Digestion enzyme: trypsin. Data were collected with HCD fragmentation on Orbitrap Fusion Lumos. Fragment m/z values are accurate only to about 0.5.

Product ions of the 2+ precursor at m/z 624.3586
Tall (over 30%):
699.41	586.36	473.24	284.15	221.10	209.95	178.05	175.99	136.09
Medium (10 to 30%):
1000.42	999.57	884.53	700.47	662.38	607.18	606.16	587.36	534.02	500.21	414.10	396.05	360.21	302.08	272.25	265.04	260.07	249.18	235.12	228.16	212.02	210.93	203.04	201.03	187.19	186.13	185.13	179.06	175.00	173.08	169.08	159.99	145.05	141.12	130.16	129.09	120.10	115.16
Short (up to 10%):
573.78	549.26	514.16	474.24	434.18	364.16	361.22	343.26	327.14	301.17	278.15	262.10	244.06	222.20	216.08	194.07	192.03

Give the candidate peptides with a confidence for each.
TFDK[Carbamidomethyl]ILIANR
Confidence: 90%

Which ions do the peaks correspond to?
| m/z | ion |
|---|---|
| 175.00 | y1 |
| 360.21 | y3 |
| 473.24 | y4 |
| 586.36 | y5 |
| 699.41 | y6 |
| 884.53 | y7 |
| 999.57 | y8 |
| 573.78 | y9^2 |
| 249.18 | b2 |
| 364.16 | b3 |
| 549.26 | b4 |
| 662.38 | b5 |
| 221.10 | a2 |
| 120.10 | F immonium |
| 474.24 | y4+i |
| 587.36 | y5+i |
| 700.47 | y6+i |
| 1000.42 | y8+i |

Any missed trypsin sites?
No missed sites.

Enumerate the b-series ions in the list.
b2, b3, b4 and b5.

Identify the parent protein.
Propionyl-CoA carboxylase alpha chain, mitochondrial (Pcca, P14882), residues 71 to 80 (not unique: other genes encoding it, 1).

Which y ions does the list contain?
y1, y3, y4, y5, y6, y7, y8 and y9.